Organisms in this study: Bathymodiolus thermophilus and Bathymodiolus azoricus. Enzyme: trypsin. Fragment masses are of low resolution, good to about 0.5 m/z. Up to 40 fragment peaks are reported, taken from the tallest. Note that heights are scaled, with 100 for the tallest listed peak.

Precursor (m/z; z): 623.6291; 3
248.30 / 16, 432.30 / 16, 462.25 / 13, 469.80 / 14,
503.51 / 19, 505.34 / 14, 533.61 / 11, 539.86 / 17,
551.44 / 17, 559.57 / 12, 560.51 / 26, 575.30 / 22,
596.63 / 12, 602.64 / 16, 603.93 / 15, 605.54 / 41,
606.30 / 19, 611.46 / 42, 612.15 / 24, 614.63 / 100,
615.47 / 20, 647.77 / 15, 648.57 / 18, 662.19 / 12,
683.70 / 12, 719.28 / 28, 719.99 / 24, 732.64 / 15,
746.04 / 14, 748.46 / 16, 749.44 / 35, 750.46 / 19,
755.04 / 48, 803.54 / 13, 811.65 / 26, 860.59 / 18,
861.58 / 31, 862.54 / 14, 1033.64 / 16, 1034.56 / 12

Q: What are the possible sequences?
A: M(ox)ASGVITDM(ox)AGNDAAAITK
Confidence: 0.99

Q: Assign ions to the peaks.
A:
248.30: y_2
432.30: y_4
503.51: y_5
803.54: y_8
860.59: y_9
539.86: y_11++
647.77: y_13++
861.58: y_18++
462.25: b_5
575.30: b_6
469.80: b_9++
505.34: b_10++
719.28: b_15++
755.04: b_16++
811.65: b_17++

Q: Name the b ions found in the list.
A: b5, b6, b9, b10, b15, b16 and b17.